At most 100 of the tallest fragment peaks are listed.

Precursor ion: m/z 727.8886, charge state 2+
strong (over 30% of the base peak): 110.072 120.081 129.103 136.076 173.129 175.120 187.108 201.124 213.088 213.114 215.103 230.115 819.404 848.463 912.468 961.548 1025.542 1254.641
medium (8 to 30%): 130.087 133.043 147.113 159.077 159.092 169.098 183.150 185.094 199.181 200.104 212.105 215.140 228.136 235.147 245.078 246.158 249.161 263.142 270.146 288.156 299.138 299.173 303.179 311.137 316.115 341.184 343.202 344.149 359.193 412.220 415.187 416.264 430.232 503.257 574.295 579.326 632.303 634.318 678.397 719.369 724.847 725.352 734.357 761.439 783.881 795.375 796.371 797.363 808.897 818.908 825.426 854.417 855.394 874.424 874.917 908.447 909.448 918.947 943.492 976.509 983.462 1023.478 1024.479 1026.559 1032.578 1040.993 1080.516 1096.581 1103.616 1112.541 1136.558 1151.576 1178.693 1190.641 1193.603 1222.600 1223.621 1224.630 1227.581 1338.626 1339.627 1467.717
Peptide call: SISAALSM(+15.99)VYLGAR
ID confidence: very strong
Mods: oxidation on M8; Chemical formula: C63H107N17O20S; Calculated mass: 1453.7599 Da; Precursor error: +1.9 ppm; Matched intensity: 38%; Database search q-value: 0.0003; Neutral mass: 1453.763 Da; Specificity: one end was not made by the enzyme; Residues the ladder does not order: S1-I2
Fragment matches:
m/z 136.076: immonium Y
m/z 173.129: a2
m/z 175.120: y1
m/z 201.124: b2
m/z 212.105: int. SAA-H2O
m/z 230.115: int. SAA
m/z 246.158: y2
m/z 270.146: b3-H2O
m/z 288.156: b3
m/z 303.179: y3
m/z 341.184: b4-H2O
m/z 359.193: b4
m/z 412.220: b5-H2O
m/z 416.264: y4
m/z 430.232: b5
m/z 579.326: y5
m/z 678.397: y6
m/z 719.369: parent-NH3++
m/z 825.426: y7
m/z 848.463: y8-CH4SO
m/z 912.468: y8
m/z 961.548: y9-CH4SO
m/z 1025.542: y9
m/z 1096.581: y10
m/z 1103.616: y11-CH4SO
m/z 1254.641: y12

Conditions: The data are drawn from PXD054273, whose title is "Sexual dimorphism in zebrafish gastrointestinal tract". The sample was sourced from Danio rerio. Sample details: material: gastrointestinal tract. The proteins underwent trypsin digestion. Run on Q Exactive HF, fragmented with HCD.